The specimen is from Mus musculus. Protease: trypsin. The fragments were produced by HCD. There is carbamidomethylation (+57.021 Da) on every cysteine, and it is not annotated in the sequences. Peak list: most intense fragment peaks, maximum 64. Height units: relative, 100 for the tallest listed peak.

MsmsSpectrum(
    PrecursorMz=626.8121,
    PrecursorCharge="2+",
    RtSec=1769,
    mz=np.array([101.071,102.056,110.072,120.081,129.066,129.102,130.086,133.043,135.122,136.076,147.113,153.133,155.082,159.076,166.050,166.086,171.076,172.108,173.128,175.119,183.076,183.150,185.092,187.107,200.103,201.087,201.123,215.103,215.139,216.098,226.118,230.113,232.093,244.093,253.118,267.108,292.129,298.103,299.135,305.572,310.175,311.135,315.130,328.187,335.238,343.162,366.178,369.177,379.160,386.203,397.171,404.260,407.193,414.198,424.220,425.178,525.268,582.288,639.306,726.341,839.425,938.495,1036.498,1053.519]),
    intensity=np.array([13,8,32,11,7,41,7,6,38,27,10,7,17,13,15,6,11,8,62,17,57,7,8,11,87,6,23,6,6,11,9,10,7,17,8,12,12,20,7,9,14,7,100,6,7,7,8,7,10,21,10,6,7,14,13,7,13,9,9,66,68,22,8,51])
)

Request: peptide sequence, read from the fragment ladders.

The precursor sits at m/z 626.8121 with charge 2+, so the neutral mass is 1251.610 Da.

The y ions, taken from the C-terminus, build up from water plus a proton (19.018):
y1 147.113: +128.095 = K
y2 310.175: +163.062 = Y
y3 424.220: +114.045 = N
y4 525.268: +101.048 = T
y5 639.306: +114.038 = N
y6 726.341: +87.035 = S
y7 839.425: +113.084 = L/I
y8 938.495: +99.070 = V
y9 1053.519: +115.024 = D
What is left from the last y ion to MH+: 199.10 = tentatively A + Q, order unknown

From the N-terminus, the b series, with one proton (1.007) as its origin:
b2 200.103: +199.096 = tentatively A + Q, order unknown
b3 315.130: +115.027 = D
b4 414.198: +99.068 = V

So far the sequence reads [199.096]DVLSNTNYK, with masses in place of the unread parts. Read L as L or I.

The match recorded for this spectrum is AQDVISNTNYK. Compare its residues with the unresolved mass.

199.096: AQ, 199.096 by calculation
Its calculated mass is 1251.610 Da, and the precursor gives 1251.610.

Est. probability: 0.99
Fragment matches: 147.113 y1, 310.175 y2, 424.220 y3, 525.268 y4, 639.306 y5, 726.341 y6, 839.425 y7, 938.495 y8, 1053.519 y9, 200.103 b2, 315.130 b3, 414.198 b4, 129.102 y1-H2O, 130.086 y1-NH3, 407.193 y3-NH3, 1036.498 y9-NH3, 582.288 y10-H2O++, 183.076 b2-NH3, 298.103 b3-NH3, 397.171 b4-NH3, 172.108 a2, 386.203 a4, 173.128 int. IS-CO, 187.107 int. DV-CO, 201.123 int. IS, 215.103 int. DV, 216.098 int. NT, 244.093 int. QD, 328.187 int. DVI, 343.162 int. QDV, 379.160 int. TNY, 101.071 Q immonium, 136.076 Y immonium